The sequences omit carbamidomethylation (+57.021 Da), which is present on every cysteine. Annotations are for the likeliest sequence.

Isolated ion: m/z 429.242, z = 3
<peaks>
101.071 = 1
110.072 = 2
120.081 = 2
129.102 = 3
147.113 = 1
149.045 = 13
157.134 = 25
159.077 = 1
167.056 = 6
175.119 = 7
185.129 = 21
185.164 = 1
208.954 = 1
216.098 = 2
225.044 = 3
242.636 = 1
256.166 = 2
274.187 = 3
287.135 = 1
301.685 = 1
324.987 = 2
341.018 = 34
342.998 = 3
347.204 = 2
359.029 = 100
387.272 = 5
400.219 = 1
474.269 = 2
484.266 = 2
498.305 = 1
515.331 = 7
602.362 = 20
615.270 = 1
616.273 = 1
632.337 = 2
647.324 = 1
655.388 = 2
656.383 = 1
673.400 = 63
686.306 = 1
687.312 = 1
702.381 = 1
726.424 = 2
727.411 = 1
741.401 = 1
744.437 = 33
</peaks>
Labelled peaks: 175.119 is y1; 474.269 is y4; 632.337 is y6; 287.135 is y2-17; 400.219 is y3-17; 347.204 is b7-18(2+)
Peptide: SEKPLVGTGIER
How sure: 90%
Modified residues: none
Explained intensity: 4%
Observed mass: 1284.704 Da
Likely interfering peptide: LAASQIVR (2+), giving 185.129 is b2; 256.166 is b3; 274.187 is y2; 387.272 is y3; 515.331 is y4; 602.362 is y5; 673.400 is y6; 744.437 is y7

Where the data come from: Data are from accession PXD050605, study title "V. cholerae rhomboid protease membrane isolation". The origin of the sample is Vibrio cholerae O1 biovar El Tor str. N16961. Sample details: strain: N16961; material: membrane fraction; fraction: gel band 10. Enzyme used for proteolysis: trypsin. Instrument = Orbitrap Fusion Lumos.